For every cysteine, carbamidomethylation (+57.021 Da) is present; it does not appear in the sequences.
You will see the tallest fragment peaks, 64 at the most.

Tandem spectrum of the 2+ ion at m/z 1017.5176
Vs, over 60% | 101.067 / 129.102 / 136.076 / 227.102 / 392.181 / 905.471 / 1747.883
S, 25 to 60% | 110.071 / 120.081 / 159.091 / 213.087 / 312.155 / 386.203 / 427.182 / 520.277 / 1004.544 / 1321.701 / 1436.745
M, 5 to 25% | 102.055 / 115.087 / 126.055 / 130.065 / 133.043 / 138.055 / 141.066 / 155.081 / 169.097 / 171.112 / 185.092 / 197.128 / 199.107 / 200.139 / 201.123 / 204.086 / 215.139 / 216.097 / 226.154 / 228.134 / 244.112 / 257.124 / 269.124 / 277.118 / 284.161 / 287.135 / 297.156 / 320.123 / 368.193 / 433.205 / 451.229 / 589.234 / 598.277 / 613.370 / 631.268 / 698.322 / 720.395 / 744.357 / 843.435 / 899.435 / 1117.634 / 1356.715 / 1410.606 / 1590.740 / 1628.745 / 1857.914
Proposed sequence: ASQPDVDGFLVGGASLKPEF (90%)
PTMs: none
Precursor mass error: +5.0 ppm
Share of listed intensity explained: 45%
Cleavages seen: 9 of 19
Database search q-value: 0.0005
Source protein: Triosephosphate isomerase (Tpi1, P17751)
Position in protein: 222-241
Labelled peaks:
- 392.181: y3
- 520.277: y4
- 720.395: y6
- 905.471: y9
- 1004.544: y10
- 1117.634: y11
- 1321.701: y13
- 1436.745: y14
- 1747.883: y17
- 287.135: b3
- 598.277: b6
- 277.118: y2-H2O
- 1857.914: y18-H2O
- 141.066: b2-H2O
- 269.124: b3-H2O
- 216.097: internal GAS
- 312.155: internal PDV
- 320.123: internal DGF
- 427.182: internal PDVD
- 433.205: internal DGFL
- 631.268: internal PDVDGF
- 102.055: Imm-E
- 120.081: Imm-F

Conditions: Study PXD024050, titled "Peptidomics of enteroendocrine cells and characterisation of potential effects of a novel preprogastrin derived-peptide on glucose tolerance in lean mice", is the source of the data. Sample organism: Mus musculus. Sample preparation did not include digestion with a protease. Instrument used: Q Exactive.